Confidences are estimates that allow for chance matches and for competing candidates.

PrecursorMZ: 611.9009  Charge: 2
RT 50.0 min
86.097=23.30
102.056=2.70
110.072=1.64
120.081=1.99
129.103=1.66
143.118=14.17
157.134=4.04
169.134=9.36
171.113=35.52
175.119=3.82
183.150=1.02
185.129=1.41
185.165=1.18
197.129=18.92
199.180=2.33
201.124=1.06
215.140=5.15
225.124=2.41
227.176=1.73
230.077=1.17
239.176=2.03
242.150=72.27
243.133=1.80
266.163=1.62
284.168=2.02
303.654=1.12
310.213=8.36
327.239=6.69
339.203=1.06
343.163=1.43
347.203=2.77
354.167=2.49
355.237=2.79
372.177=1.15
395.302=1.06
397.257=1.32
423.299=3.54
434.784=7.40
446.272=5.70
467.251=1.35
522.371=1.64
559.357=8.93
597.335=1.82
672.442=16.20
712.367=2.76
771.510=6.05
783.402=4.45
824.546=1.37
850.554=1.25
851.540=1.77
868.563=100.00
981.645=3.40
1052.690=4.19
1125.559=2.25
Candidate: GLALPVLIVTAR [0.99]
Mods: none | Calculated monoisotopic mass: 1221.7809 Da | Precursor error: +5.2 ppm | Matched intensity: 88% | Bonds covered: 9 of 11 | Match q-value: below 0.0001 | Observed mass: 1221.787 Da
Fragment ions:
L/I immonium	86.10
a2	143.12
int. LA-CO	157.13
int. PV-CO	169.13
b2	171.11
y1	175.12
int. LA	185.13
int. PV	197.13
int. LI-CO	199.18
int. VT	201.12
int. LI	227.18
b3	242.15
int. LPV	310.21
a4	327.24
y3	347.20
b4	355.24
int. LPVL	423.30
y8 2+	434.78
y4	446.27
y5	559.36
y6	672.44
y7	771.51
y8-H2O	850.55
y8-NH3	851.54
y8	868.56
y9	981.65
y10	1052.69

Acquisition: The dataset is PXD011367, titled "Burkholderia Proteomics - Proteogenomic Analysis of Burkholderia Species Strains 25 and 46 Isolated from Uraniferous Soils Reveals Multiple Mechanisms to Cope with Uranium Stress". The sample analysed here came from Burkholderia sp. H5.7(2011). Two Burkholderia strains isolated from uranium-contaminated soil were grown in microcosms with or without uranyl nitrate to study how they cope with uranium stress. Cell proteomes from treated and untreated cultures at day 1, the time of maximum uranium depletion, were compared by label-free shotgun proteomics alongside genome sequencing. Recorded for this sample: strain: SRS-46; genome: SAMN08567954; material: cells; treatment: uranyl nitrate; dose: 1000 µM uranium; time: 1 day; medium: 4 M medium with 0.04% yeast extract. Cleaved with trypsin. Acquired on Q Exactive.